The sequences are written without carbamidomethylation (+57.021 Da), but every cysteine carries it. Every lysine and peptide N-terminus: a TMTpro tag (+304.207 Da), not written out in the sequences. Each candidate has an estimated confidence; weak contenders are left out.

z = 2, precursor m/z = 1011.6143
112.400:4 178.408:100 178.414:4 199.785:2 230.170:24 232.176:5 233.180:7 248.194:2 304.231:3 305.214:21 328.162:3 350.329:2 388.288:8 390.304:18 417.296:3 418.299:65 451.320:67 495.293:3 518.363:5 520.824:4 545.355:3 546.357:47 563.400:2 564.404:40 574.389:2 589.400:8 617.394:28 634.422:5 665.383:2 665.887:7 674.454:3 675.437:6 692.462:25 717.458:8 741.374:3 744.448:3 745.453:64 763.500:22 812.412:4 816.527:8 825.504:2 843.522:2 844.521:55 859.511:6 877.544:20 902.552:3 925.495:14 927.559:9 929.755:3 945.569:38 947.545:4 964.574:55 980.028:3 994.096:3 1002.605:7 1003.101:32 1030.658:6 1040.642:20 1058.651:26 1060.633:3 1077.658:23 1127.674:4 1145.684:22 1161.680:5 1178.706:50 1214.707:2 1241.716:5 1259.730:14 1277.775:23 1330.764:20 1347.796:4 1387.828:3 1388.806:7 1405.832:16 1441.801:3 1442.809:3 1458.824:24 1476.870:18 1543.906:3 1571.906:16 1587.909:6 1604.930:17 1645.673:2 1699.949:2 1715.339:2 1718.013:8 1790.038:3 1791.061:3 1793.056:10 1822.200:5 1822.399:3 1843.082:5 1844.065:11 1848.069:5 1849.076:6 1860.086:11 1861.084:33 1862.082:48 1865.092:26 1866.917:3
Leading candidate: LQAQVTLSNAQLK
Confidence in the match: 99%
Elemental formula: C77[13C]14H158N20[15N]4O26
Protein match: TNFAIP3-interacting protein 1 (TNIP1, Q15025)
Taxon: Homo sapiens
Observed mass: 2021.214 Da
Stretches of unproven order: none
Interpreted peaks:
305.21  intact tag
328.16  int QAQ
390.30  a1
418.30  b1
451.32  y1
518.36  a2
546.36  b2
564.40  y2
589.40  a3
617.39  b3
674.45  y3-H2O
675.44  y3-NH3
692.46  y3
717.46  a4
745.45  b4
763.50  y4
816.53  a5
844.52  b5
877.54  y5
927.56  b6-H2O
945.57  b6
947.55  y6-NH3
964.57  y6
1002.61  p-H2O^2
1003.10  p-NH3^2
1030.66  a7
1040.64  b7-H2O
1058.65  b7
1060.63  y7-NH3
1077.66  y7
1127.67  b8-H2O
1145.68  b8
1161.68  y8-NH3
1178.71  y8
1241.72  b9-H2O
1259.73  b9
1277.78  y9
1330.76  b10
1387.83  y10-H2O
1388.81  y10-NH3
1405.83  y10
1441.80  b11-NH3
1442.81  b11-NH3 M+1
1458.82  b11
1476.87  y11
1543.91  a12
1571.91  b12
1587.91  y12-NH3
1604.93  y12

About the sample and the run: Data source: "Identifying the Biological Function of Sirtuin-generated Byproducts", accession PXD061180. The biological material was derived from Homo sapiens. The sample: strain: HCT116; material: cell lysate; extract: soluble fraction after 48-58 °C heat gradient; multiplexed treatments: water control, O-acetyl-ADP-ribose, ADP-ribose, nicotinamide, NAD, AMP (1 mM each). Protease used: trypsin. The peptide ions were fragmented by HCD; the mass spectrometer was Orbitrap Fusion Lumos.